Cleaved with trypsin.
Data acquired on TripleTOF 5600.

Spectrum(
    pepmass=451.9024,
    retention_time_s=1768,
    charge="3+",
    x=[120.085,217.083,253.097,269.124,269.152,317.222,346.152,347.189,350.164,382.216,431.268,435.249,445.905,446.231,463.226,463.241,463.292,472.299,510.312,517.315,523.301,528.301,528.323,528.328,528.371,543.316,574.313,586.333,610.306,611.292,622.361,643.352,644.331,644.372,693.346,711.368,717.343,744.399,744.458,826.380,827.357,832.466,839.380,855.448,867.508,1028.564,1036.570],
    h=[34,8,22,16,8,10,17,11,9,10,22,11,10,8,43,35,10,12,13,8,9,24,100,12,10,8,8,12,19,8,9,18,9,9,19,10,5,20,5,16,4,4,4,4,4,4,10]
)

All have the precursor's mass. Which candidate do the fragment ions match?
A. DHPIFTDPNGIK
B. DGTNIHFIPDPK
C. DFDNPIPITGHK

The answer is A.

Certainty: 90%
Explained peaks: 317.22 [y(3)+ +GIK]; 431.27 [y(4)+ +N]; 528.32 [y(5)+ +P]; 643.35 [y(6)+ +D]; 744.40 [y(7)+ +T]; 446.23 [y(8)++ +F]; 253.10 [b(2)+ +DH]; 463.23 [b(4)+ +PI]; 610.31 [b(5)+ +F]; 711.37 [b(6)+ +T]; 826.38 [b(7)+ +D]; 693.35 [b(6)-H2O+]; 445.91 [parent-H2O+++]; 217.08 [internal-TD]; 269.12 [internal-PNG]; 382.22 [internal-PNGI]; 120.09 [immonium F]